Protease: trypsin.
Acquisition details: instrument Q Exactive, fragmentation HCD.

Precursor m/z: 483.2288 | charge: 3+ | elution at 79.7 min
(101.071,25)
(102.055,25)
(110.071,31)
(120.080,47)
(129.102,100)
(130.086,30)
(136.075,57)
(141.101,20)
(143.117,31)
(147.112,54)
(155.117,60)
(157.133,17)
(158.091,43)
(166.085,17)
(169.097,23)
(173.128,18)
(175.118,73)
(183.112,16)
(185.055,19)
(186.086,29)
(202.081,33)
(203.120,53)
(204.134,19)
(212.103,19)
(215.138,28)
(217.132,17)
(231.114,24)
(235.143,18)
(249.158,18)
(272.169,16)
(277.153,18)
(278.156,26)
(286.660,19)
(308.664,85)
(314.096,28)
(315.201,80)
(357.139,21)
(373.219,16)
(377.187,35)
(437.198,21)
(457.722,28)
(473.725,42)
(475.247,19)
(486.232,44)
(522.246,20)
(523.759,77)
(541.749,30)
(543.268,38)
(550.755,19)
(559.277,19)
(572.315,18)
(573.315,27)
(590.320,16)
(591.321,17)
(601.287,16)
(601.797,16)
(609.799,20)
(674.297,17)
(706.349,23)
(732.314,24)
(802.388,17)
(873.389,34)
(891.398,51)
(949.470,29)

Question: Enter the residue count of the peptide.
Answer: It has 13 residues.

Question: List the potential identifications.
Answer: SNEAPFKEDDPAK
Confidence: 0.99

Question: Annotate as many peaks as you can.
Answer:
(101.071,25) none
(102.055,25) imm. E
(110.071,31) none
(120.080,47) imm. F
(129.102,100) y1-H2O
(130.086,30) y1-NH3
(136.075,57) none
(141.101,20) none
(143.117,31) none
(147.112,54) y1
(155.117,60) none
(157.133,17) none
(158.091,43) none
(166.085,17) none
(169.097,23) none
(173.128,18) none
(175.118,73) none
(183.112,16) none
(185.055,19) b2-NH3
(186.086,29) none
(202.081,33) b2
(203.120,53) none
(204.134,19) none
(212.103,19) none
(215.138,28) none
(217.132,17) none
(231.114,24) none
(235.143,18) none
(249.158,18) none
(272.169,16) none
(277.153,18) none
(278.156,26) none
(286.660,19) none
(308.664,85) none
(314.096,28) b3-NH3
(315.201,80) y3
(357.139,21) none
(373.219,16) internal-PFK
(377.187,35) none
(437.198,21) none
(457.722,28) none
(473.725,42) none
(475.247,19) none
(486.232,44) none
(522.246,20) none
(523.759,77) y9 2+
(541.749,30) none
(543.268,38) none
(550.755,19) none
(559.277,19) y10 2+
(572.315,18) none
(573.315,27) none
(590.320,16) none
(591.321,17) none
(601.287,16) none
(601.797,16) none
(609.799,20) none
(674.297,17) y6
(706.349,23) none
(732.314,24) internal-PFKEDD
(802.388,17) y7
(873.389,34) none
(891.398,51) none
(949.470,29) none